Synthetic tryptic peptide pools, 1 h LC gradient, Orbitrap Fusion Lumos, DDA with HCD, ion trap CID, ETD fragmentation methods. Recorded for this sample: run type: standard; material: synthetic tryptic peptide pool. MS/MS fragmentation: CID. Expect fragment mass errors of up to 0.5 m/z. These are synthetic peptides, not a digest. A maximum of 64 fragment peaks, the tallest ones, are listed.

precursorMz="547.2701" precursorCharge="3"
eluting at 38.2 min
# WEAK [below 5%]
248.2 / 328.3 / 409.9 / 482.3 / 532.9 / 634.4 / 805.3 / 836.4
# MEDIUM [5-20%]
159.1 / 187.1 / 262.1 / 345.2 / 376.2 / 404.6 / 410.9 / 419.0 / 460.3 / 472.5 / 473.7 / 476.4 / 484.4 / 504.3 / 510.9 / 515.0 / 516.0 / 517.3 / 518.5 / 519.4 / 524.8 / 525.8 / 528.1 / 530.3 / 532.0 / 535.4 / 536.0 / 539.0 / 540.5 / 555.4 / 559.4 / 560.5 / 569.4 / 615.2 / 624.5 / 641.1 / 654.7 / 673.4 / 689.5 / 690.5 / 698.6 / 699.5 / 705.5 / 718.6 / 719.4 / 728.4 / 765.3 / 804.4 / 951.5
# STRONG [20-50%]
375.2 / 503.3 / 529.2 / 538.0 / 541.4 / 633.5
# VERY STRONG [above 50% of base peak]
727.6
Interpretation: SVGRSWYDWQLSR
Assignment confidence: confident, 99%
Cleavages seen: 7 of 12; Peptide ends: one end was not made by the enzyme; Stretches of unproven order: S1-V2, G3-W6, S12-R13
Ions assigned:
b2: 187.1
y2: 262.1
y5^2+: 345.2
y3: 375.2
y3 M+1: 376.2
b8^2+: 476.4
y7^2+: 484.4
y4: 503.3
y4 M+1: 504.3
parent-H2O^3+: 541.4
b9^2+: 569.4
b10^2+: 633.5
b6: 673.4
y5: 689.5
y11-H2O^2+: 718.6
y11^2+: 727.6
y6: 804.4
y6 M+1: 805.3
b7: 836.4
b8: 951.5